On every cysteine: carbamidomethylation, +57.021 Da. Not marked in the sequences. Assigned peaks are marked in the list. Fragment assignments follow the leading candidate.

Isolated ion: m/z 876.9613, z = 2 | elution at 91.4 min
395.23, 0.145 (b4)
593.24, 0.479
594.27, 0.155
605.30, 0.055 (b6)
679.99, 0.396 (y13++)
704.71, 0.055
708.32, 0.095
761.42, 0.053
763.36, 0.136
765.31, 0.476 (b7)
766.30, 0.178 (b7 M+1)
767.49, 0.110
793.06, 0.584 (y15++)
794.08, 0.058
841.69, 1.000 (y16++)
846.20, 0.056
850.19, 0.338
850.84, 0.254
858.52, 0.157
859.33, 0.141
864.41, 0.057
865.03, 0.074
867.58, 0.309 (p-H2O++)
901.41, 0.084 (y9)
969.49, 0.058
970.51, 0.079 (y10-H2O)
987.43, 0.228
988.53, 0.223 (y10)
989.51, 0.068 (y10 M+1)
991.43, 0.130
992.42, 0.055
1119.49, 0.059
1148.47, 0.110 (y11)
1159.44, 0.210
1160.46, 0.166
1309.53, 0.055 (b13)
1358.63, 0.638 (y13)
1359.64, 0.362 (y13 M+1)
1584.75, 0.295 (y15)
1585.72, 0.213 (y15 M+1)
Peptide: APPEPLCSGASLEVVVK
Confidence: probable, 90%
Monoisotopic mass: 1751.9128 Da | Share of listed intensity explained: 63% | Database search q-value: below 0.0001 | Precursor neutral mass: 1751.908 Da

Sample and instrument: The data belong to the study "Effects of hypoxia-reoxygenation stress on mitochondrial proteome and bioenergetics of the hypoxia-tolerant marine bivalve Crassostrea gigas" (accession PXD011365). Organism: Magallana gigas. The sample: material: gill mitochondria; extract: phosphoprotein-enriched mitochondrial proteins. Proteolysis was carried out with trypsin. Precursors were fragmented using CID. Low-resolution MS/MS; allow 0.5 m/z on fragment masses.